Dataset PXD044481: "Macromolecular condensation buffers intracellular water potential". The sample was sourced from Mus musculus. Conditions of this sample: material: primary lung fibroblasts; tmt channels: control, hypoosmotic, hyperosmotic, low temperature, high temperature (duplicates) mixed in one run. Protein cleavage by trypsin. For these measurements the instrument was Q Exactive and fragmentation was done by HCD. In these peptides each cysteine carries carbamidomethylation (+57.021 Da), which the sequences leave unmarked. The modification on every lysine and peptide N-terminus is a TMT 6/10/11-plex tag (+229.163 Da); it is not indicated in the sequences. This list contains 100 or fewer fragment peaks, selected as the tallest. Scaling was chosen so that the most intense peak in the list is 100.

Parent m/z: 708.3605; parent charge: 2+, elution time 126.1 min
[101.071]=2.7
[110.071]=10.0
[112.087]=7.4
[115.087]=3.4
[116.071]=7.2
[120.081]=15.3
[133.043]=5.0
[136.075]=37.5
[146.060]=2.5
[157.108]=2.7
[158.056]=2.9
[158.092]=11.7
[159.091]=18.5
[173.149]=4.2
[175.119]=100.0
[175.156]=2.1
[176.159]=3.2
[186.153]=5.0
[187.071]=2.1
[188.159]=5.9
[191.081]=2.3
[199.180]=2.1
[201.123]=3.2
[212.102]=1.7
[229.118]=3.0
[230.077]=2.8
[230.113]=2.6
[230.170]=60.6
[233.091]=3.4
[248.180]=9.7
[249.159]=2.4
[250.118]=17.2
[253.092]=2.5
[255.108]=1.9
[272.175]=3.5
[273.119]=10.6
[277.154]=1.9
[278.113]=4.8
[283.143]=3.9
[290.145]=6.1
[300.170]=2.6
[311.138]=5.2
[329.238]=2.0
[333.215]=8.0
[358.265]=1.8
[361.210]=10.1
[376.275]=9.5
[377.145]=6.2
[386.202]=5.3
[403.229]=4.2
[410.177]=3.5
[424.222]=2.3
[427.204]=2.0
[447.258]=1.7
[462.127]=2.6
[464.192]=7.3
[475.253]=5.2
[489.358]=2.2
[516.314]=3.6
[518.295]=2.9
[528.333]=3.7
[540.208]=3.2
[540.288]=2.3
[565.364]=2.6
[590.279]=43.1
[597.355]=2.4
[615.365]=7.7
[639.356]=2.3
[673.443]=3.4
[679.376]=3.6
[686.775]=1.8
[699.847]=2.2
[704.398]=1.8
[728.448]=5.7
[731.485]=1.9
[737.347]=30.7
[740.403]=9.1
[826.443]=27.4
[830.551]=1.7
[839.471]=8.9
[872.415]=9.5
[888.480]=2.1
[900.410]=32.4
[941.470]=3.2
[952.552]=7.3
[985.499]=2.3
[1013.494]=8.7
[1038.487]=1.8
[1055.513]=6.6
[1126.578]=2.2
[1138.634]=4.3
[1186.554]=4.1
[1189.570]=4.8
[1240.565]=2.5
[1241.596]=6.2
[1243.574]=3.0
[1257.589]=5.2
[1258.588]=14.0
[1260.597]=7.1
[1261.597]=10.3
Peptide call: MNDFYILDR
Estimated confidence: secure, 99%
Modified residues: only the fixed ones | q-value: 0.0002 | From protein: Anoctamin-6 (Ano6, Q6P9J9) | Location: 192-200 | Species: Mus musculus | Measured neutral mass: 1414.706 Da
Assignments:
  112.087 imm. R-NH3
  120.081 imm. F
  136.075 imm. Y
  157.108 y1-H2O
  158.092 y1-NH3
  175.119 y1
  201.123 internal LD-CO
  229.118 internal LD
  230.077 internal ND
  230.170 whole tag
  249.159 internal YI-CO
  273.119 y2-NH3
  277.154 internal YI
  283.143 internal FY-CO
  290.145 y2
  311.138 internal FY
  333.215 a1
  361.210 b1
  377.145 internal NDF
  386.202 y3-NH3
  403.229 y3
  424.222 internal FYI
  447.258 a2
  475.253 b2
  516.314 y4
  540.208 internal NDFY
  590.279 b3
  679.376 y5
  699.847 p-NH3++
  737.347 b4
  826.443 y6
  872.415 a5
  900.410 b5
  941.470 y7
  985.499 a6
  1013.494 b6
  1038.487 y8-NH3
  1055.513 y8
  1126.578 b7
  1241.596 b8